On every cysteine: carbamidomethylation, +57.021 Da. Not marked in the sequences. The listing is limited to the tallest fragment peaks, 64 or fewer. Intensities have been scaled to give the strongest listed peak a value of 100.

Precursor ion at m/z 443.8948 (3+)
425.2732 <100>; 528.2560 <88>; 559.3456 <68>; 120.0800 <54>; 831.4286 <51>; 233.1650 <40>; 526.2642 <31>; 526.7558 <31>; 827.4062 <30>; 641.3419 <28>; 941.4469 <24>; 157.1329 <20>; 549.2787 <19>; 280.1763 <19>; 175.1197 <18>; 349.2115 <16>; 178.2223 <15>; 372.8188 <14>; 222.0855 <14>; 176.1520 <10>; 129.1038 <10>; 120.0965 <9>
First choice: FLQNWISHER - high, 99%
Modified residues: none
Calculated monoisotopic mass: 1328.6626 Da
Intensity explained: 48%
Bonds covered: 5 of 9
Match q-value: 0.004
Protein match: Transcription termination factor, mitochondrial (mTTF, Q9V3F3)
Position in protein: 393-402
Protein's organism: Drosophila melanogaster
Annotation: y4 (528.2560), imm. F (120.0800), a2 (233.1650), y8-H2O 2+ (526.2642), y8-NH3 2+ (526.7558), y6 (827.4062), y5 (641.3419), y7 (941.4469), y1 (175.1197)

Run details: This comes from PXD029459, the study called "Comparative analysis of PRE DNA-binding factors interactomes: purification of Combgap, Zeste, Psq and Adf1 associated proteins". The origin of the sample is Drosophila melanogaster. Sample details: strain: S2 cells; material: nuclear extract; extract: immunoprecipitation eluate. Digest: trypsin. Instrument used: Orbitrap Fusion Lumos.